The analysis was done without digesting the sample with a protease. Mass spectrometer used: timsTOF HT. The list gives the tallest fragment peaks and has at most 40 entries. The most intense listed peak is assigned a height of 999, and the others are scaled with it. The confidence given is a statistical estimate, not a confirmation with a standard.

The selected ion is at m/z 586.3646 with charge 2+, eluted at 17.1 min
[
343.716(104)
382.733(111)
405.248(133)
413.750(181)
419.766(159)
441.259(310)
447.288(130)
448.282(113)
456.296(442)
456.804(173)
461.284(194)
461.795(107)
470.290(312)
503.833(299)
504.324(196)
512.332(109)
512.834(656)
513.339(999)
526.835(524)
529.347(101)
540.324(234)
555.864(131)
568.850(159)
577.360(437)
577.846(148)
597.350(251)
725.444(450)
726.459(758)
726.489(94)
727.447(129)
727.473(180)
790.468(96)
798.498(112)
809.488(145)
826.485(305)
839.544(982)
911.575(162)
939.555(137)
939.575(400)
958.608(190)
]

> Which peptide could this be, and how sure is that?
1. NVARVGKTLLT (99%)

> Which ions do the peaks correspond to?
447.288 y4, 958.608 y9, 529.347 y10^2, 441.259 b4, 540.324 b5, 597.350 b6, 725.444 b7, 826.485 b8, 413.750 b8^2, 939.575 b9, 470.290 b9^2, 526.835 b10^2, 461.284 b9-H2O^2, 512.332 a5, 798.498 a8, 577.360 precursor-H2O^2, 577.846 precursor-NH3^2

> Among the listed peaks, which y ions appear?
y4, y9 and y10.

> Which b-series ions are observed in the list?
b4, b5, b6, b7, b8, b9 and b10.